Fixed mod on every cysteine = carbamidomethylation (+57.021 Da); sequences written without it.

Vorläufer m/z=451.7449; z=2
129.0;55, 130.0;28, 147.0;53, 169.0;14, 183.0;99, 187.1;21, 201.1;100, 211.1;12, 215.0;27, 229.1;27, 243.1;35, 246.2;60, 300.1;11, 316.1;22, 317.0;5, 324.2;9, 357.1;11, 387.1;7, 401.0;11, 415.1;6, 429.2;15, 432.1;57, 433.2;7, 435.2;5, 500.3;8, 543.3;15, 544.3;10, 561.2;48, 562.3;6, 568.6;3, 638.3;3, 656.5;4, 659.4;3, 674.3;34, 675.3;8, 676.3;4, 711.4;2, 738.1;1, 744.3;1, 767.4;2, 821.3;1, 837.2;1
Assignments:
- y(1) +K, 147.0
- y(2) +V, 246.2
- y(4) +GE, 432.1
- y(5) +E, 561.2
- y(6) +L, 674.3
- y(7)^2+ +V, 387.1
- b(2) +EV, 229.1
- y(1)-H2O, 129.0
- y(3)-H2O, 357.1
- y(4)-NH3, 415.1
- y(5)-H2O, 543.3
- b(2)-H2O, 211.1
- b(3)-H2O, 324.2
- a(2), 201.1
- y(4) iso1, 433.2
- y(5) iso1, 562.3
- y(6) iso1, 675.3
Possible sequences: {"EVLEGEVK": "99%"}
Chemical formula: C39H67N9O15
Intensity explained: 60%
Bonds covered: 6 of 7
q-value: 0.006
Species: Danio rerio
Precursor neutral mass: 901.475 Da
Order not shown by the fragments: G5-E6

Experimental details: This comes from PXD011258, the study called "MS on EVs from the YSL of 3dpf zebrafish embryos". Taxon: Danio rerio. Proteins were cut into peptides with trypsin. Setup: LTQ Orbitrap, HCD. MS2 resolution: low (0.5 m/z tolerance).